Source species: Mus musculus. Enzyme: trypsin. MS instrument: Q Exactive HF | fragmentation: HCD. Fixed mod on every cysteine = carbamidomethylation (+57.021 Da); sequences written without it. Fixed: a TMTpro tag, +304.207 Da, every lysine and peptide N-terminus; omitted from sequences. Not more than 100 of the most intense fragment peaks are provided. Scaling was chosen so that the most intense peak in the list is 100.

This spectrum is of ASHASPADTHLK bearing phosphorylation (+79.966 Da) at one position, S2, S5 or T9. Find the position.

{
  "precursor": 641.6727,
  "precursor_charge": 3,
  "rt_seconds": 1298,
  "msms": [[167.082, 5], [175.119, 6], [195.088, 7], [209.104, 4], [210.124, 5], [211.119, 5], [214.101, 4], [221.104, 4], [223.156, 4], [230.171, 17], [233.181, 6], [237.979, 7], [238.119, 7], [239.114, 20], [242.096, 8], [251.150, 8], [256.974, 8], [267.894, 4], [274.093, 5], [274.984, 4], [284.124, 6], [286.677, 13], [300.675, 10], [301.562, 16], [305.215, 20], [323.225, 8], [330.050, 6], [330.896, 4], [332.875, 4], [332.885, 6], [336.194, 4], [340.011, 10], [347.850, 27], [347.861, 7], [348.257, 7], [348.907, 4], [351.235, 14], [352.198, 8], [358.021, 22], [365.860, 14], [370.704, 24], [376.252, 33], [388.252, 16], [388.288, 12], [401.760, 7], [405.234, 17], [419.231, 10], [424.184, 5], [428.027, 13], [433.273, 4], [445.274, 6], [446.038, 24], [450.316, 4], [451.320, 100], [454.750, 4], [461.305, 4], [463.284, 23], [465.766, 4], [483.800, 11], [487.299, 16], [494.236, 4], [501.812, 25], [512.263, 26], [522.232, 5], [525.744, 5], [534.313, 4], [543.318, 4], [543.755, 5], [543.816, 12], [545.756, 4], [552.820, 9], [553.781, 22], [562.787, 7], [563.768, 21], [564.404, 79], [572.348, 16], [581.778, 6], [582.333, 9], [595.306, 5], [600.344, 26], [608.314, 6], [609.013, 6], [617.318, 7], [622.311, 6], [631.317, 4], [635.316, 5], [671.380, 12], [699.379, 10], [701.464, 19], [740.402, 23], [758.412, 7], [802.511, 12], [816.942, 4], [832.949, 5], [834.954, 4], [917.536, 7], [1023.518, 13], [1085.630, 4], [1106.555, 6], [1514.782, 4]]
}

The site is S5, that is, ASHAS[Phospho]PADTHLK. Supporting ion data: b2 at 463.284, b3 at 600.344 and b4 at 671.380. Fit: S5, not S2. Supporting ion data: y4^2 at 401.760, y4 at 802.511 and y5 at 917.536. Fit: S5, not T9.

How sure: 99%
Fragment annotation: 451.320 is y1; 564.404 is y2; 701.464 is y3; 351.235 is y3^2; 802.511 is y4; 401.760 is y4^2; 917.536 is y5; 1085.630 is y7; 543.318 is y7^2; 376.252 is b1; 463.284 is b2; 600.344 is b3; 300.675 is b3^2; 671.380 is b4; 336.194 is b4^2; 534.313 is y7-H2O^2; 445.274 is b2-H2O; 582.333 is b3-H2O; 740.402 is b5-H3PO4; 370.704 is b5-H3PO4^2; 419.231 is b6-H3PO4^2; 454.750 is b7-H3PO4^2; 1023.518 is b8-H3PO4; 512.263 is b8-H3PO4^2; 562.787 is b9-H3PO4^2; 631.317 is b10-H3PO4^2; 348.257 is a1; 572.348 is a3; 609.013 is parent-H3PO4^3; 209.104 is internal-HA; 211.119 is internal-TH-CO; 221.104 is internal-TH-H2O; 223.156 is internal-HL-CO; 239.114 is internal-TH; 251.150 is internal-HL; 284.124 is internal-PAD; 352.198 is internal-THL; 522.232 is internal-PADTH; 635.316 is internal-PADTHL; 305.215 is tag ion